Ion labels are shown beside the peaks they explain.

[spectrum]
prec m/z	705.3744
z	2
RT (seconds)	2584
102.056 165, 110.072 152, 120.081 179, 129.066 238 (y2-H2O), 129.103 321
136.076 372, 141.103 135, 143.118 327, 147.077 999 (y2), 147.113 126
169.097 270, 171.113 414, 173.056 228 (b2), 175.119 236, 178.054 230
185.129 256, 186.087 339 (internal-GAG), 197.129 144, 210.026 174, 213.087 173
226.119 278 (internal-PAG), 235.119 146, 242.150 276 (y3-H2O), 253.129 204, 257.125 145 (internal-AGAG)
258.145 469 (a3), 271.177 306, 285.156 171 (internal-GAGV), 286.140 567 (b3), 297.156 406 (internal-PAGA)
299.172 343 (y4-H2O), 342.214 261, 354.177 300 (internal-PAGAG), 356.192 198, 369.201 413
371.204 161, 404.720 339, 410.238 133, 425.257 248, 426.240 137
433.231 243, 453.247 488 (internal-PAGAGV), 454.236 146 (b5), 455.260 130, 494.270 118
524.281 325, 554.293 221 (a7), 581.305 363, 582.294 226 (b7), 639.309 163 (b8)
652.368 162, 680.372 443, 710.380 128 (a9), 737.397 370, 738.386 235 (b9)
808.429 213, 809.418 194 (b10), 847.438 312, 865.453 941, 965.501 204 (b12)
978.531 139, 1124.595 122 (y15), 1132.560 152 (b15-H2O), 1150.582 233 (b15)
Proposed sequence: DGLPAGAGVAGVGAGLAG - very high
Monoisotopic mass: 1408.7310 Da
Mass error: +2.3 ppm
Matched intensity: 42%
Protein match: Immunoglobulin like and fibronectin type III domain containing 1 (IGFN1, A0A8V1A3L4)
Measured neutral mass: 1408.734 Da
Residues the ladder does not order: D1-G2, P4-A5, G6-A7, G11-V12, G13-G15, A17-G18

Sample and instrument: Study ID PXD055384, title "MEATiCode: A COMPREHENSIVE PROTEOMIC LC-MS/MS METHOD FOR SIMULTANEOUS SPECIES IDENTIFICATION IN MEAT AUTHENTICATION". The sample: extract: ammonium bicarbonate protein extract, tryptic digest. For digestion, trypsin was used. The measurements used Q Exactive as the mass spectrometer and HCD for fragmentation.